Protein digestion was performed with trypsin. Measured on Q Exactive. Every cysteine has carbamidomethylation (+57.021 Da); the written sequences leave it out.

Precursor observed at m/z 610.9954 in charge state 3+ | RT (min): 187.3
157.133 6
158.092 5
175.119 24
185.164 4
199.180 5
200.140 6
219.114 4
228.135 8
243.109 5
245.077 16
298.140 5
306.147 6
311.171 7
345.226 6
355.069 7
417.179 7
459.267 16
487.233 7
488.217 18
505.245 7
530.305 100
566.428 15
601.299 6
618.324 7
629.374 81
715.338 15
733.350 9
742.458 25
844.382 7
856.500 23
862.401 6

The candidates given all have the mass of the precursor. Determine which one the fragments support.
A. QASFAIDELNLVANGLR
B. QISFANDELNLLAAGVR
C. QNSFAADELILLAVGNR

A fits best. The b and y ions that match come to 11 for A, 1 for B and 4 for C.

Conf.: 0.99
Identified fragments: 158.092 (y1-NH3), 175.119 (y1), 200.140 (int(LN-CO)), 219.114 (int(FA)), 228.135 (int(LN)), 243.109 (int(ANG)), 245.077 (int(DE)), 306.147 (int(ASF)), 345.226 (y3), 417.179 (b4-NH3), 459.267 (y4), 487.233 (b5-H2O), 488.217 (b5-NH3), 505.245 (b5), 530.305 (y5), 601.299 (b6-NH3), 618.324 (b6), 629.374 (y6), 715.338 (b7-H2O), 733.350 (b7), 742.458 (y7), 844.382 (b8-H2O), 856.500 (y8), 862.401 (b8)